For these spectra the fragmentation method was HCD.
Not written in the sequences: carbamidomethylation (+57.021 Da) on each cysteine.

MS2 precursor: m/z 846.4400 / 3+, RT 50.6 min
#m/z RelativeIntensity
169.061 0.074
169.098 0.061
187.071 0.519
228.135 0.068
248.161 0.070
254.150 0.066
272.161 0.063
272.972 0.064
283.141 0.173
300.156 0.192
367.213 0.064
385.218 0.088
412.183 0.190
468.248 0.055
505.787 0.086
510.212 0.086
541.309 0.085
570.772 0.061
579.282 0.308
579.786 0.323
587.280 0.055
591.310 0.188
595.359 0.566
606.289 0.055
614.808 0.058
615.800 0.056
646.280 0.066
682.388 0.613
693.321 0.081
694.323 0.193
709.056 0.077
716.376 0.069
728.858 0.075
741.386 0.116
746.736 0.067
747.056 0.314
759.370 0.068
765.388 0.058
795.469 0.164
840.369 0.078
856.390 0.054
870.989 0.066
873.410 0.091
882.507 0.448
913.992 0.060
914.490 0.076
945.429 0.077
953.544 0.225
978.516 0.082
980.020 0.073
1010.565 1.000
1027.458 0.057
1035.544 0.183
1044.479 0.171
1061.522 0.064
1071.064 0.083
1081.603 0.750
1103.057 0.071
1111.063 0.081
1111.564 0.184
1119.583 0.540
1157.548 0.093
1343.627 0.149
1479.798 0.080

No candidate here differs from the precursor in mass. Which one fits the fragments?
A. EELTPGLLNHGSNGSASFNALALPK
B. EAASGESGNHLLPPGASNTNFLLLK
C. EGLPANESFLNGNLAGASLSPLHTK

Candidate C.

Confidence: firm
Peak annotations:
* 169.061 = b2-H2O
* 169.098 = int PA
* 187.071 = b2
* 228.135 = int LN
* 248.161 = y2
* 272.161 = a3
* 283.141 = int PAN
* 300.156 = b3
* 367.213 = y3-H2O
* 385.218 = y3
* 412.183 = int PANE
* 468.248 = b5
* 505.787 = y10^2
* 541.309 = y11^2
* 595.359 = y5
* 682.388 = y6
* 693.321 = b7-H2O
* 795.469 = y7
* 882.507 = y8
* 913.992 = y18^2
* 914.490 = y18^2 isotope
* 945.429 = b9
* 953.544 = y9
* 978.516 = y19^2
* 1010.565 = y10
* 1035.544 = y20^2
* 1071.064 = y21^2
* 1081.603 = y11
* 1111.063 = y22-NH3^2
* 1111.564 = y22-NH3^2 isotope
* 1119.583 = y22^2
* 1343.627 = b13
* 1479.798 = y15